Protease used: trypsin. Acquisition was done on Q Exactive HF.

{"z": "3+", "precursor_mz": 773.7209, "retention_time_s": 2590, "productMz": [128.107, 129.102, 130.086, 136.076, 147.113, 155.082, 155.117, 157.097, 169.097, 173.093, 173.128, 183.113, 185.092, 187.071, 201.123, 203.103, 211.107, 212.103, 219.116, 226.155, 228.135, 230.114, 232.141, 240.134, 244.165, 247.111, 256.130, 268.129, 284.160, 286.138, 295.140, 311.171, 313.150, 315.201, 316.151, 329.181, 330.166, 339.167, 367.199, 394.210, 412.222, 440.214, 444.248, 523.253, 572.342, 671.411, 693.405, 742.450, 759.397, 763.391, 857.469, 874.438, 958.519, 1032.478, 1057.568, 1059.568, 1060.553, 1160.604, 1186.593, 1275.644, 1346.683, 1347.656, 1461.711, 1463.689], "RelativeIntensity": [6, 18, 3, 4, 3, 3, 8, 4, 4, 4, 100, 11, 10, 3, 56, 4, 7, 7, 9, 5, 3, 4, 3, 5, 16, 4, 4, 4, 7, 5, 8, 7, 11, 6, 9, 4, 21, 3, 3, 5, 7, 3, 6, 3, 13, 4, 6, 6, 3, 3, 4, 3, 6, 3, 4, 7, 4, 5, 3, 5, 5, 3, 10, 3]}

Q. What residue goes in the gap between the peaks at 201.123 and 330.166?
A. The gap equals 129.043 and corresponds to glutamate (E), which has a residue mass of 129.043.

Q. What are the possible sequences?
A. SIEVGATTVDADTTTDAVKEAPK
Chance of being right: 99%
Lower-ranked matches: -

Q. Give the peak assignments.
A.
ion	m/z
y1-H2O	129.102
y1-NH3	130.086
y1	147.113
internal-AT-H2O	155.082
internal-VG	157.097
internal-AP	169.097
internal-AT	173.093
a2	173.128
b2-H2O	183.113
internal-TT-H2O	185.092
internal-DA	187.071
b2	201.123
internal-TT	203.103
internal-GAT-H2O	212.103
y2-H2O	226.155
internal-VGA	228.135
internal-GAT	230.114
y2	244.165
internal-EVG-H2O	268.129
internal-EVG	286.138
internal-KEA-H2O	311.171
y3	315.201
internal-TVD	316.151
internal-KEA	329.181
b3	330.166
y4	444.248
y5	572.342
y6	671.411
y7	742.450
b8	759.397
y8	857.469
y9	958.519
y10	1059.568
y11	1160.604
y12	1275.644
y13	1346.683
y14	1461.711

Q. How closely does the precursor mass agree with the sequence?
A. Theoretical m/z = 773.7236, thus error = -3.5 ppm.

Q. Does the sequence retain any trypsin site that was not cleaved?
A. Yes; the enzyme missed 1, after K19.